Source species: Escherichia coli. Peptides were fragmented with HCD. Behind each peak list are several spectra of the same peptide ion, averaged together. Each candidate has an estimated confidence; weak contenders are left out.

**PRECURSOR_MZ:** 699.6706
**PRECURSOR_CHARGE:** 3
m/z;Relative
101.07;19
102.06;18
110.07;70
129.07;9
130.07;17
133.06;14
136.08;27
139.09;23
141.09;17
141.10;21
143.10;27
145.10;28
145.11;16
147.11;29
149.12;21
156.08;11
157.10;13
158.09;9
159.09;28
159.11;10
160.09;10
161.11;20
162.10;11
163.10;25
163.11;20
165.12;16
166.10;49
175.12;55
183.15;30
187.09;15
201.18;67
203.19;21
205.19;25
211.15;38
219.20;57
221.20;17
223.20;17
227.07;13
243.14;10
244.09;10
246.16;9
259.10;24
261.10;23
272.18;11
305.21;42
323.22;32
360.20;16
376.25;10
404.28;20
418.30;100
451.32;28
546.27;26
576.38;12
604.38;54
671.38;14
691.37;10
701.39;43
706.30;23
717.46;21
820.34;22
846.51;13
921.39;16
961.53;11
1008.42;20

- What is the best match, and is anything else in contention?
  1. [+304.2054]-IWIEDQSTNC[+57.0215]GENAR (99%)

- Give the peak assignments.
  101.07  imm(Q)
102.06  imm(E)
158.09  y1-NH3
159.09  imm(W)
175.12  y1
246.16  y2
305.21  intact tag
360.20  y3
418.30  b1
546.27  y5
576.38  a2
604.38  b2
706.30  y6
717.46  b3
820.34  y7
846.51  b4
921.39  y8
961.53  b5
1008.42  y9

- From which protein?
  Protein YdcF (ydcF, P34209), residues 117 to 131.

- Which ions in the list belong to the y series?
  y1, y2, y3, y5, y6, y7, y8 and y9.

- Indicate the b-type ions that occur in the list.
  b1, b2, b3, b4 and b5.

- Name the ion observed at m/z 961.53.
  It is b5 at m/z 961.53: the first 5 residues (IWIED), charge 1+.